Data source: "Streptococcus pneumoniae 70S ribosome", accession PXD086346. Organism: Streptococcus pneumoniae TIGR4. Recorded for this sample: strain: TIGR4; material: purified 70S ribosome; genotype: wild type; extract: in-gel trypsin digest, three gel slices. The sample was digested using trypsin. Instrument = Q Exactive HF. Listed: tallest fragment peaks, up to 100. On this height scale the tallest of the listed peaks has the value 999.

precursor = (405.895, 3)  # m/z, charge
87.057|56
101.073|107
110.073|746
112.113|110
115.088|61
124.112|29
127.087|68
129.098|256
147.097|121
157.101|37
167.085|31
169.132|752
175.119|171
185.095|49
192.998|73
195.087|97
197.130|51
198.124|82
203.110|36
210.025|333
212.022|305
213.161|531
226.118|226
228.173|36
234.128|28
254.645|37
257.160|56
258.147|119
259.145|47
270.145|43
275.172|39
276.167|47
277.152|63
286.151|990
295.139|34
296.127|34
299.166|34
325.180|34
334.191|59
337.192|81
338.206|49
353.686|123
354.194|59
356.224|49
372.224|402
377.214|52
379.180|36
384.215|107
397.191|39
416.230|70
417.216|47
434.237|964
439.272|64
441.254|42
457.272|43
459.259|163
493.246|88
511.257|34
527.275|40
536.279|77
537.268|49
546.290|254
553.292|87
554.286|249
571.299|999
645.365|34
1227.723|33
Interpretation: KVQTNVSSPQK (confidence 90%)
Molecular formula: C51H90N16O18
Monoisotopic mass: 1214.6619 Da
Bonds covered: 8 of 10
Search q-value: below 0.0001
Taxon: Streptococcus pneumoniae
Observed mass: 1214.663 Da
Order not fixed by the main ion series: K1-V2, Q10-K11
Assigned peaks: 275.172 is y2 +QK; 372.224 is y3 +P; 459.259 is y4 +S; 546.290 is y5 +S; 645.365 is y6 +V; 228.173 is b2 +KV; 356.224 is b3 +Q; 457.272 is b4 +T; 257.160 is y2-H2O; 258.147 is y2-NH3; 441.254 is y4-H2O; 439.272 is b4-H2O; 554.286 is b5-NH3; 87.057 is immonium N; 101.073 is immonium Q